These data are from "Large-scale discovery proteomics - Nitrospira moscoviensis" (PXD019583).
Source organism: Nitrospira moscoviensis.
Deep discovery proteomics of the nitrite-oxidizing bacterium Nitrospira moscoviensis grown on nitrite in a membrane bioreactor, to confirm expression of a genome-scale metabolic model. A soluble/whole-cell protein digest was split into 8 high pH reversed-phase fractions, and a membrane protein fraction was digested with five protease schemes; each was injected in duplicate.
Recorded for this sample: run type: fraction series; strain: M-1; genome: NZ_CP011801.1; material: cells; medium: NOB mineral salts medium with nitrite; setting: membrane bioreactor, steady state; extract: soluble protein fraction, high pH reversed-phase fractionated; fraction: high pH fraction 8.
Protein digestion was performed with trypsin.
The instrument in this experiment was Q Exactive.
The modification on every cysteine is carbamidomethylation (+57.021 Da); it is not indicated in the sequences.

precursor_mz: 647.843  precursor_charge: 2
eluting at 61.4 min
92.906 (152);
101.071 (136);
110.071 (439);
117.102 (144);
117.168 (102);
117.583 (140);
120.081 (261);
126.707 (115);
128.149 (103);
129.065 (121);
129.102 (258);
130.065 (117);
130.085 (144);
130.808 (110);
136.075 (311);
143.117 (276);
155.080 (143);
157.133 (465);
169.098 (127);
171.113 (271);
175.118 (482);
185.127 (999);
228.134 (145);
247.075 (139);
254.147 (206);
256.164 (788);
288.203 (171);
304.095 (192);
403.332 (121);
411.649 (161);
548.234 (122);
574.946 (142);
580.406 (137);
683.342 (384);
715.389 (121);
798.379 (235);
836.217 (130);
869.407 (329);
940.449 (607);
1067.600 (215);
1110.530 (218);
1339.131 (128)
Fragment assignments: 175.118: y1 +R, 683.342: y5, 798.379: y6 +D, 869.407: y7 +A, 940.449: y8 +A, 185.127: b2 +AL, 256.164: b3 +A, 157.133: a2, 143.117: AV-CO internal, 171.113: AV internal, 136.075: immonium Y
Best hit: ALAVAADYMITR
ID confidence: almost certain, 99%
Modified residues: none | Elemental formula: C57H95N15O17S | Monoisotopic mass: 1293.6751 Da | Bond coverage: 7 of 11 | Source protein: Octaprenyl-diphosphate synthase (ispB, A0A0K2GGN4) | Protein positions: 321-332 | Protein's organism: Nitrospira moscoviensis | Precursor neutral mass: 1293.671 Da | Order taken from the database: A1-L2, Y8-T11